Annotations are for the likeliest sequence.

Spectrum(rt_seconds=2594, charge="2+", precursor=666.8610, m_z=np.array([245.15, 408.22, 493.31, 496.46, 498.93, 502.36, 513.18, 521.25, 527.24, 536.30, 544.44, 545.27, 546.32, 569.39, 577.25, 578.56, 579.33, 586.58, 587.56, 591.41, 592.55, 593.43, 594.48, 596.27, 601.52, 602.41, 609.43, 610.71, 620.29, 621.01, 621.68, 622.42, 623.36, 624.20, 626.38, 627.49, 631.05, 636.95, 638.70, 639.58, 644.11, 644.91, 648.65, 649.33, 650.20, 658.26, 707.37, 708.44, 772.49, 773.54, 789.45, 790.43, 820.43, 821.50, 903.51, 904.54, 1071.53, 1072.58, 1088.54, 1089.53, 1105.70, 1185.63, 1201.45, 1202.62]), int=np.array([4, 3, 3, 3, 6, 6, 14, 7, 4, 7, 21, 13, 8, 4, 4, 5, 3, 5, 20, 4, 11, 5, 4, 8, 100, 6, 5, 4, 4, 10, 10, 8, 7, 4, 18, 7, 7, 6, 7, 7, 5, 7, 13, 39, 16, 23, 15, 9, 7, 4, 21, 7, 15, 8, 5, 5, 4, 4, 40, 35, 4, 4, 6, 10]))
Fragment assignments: y2 +IL = 245.15, y5 +NGQ = 544.44, y6 +Y = 707.37, y7 +L = 820.43, b5 = 513.18, b6 +L = 626.38, b7 +Y = 789.45, b8 +N = 903.51, b10 +GQ = 1088.54, y5-NH3 = 527.24, b7-NH3 = 772.49, b10-NH3 = 1071.53, b6 iso1 = 627.49, b7-NH3 iso1 = 773.54, b7 iso1 = 790.43, y7 iso1 = 821.50
Proposed peptide: VGLNELYNGQIL
P(correct): 99%
Mods: none
Formula: C60H97N15O19
Backbone bonds with an ion: 5 of 11
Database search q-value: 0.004
From protein: Periostin (POSTN, Q15063)
Protein positions: 438-449
Organism: Homo sapiens
Specificity: one end was not made by the enzyme
Residues whose order the peaks leave open: V1-E5, G9-Q10

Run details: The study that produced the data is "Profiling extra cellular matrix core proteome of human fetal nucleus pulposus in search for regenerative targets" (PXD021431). Derived from Homo sapiens. Experimental condition: material: nucleus pulposus tissue; extract: total protein (RIPA and 2% SDS), SDS-PAGE pre-fractionated. Cleavage enzyme: trypsin. Fragment spectra were generated by CID and measured on LTQ Orbitrap Velos. Fragments were measured at unit resolution, so match them within 0.5 m/z.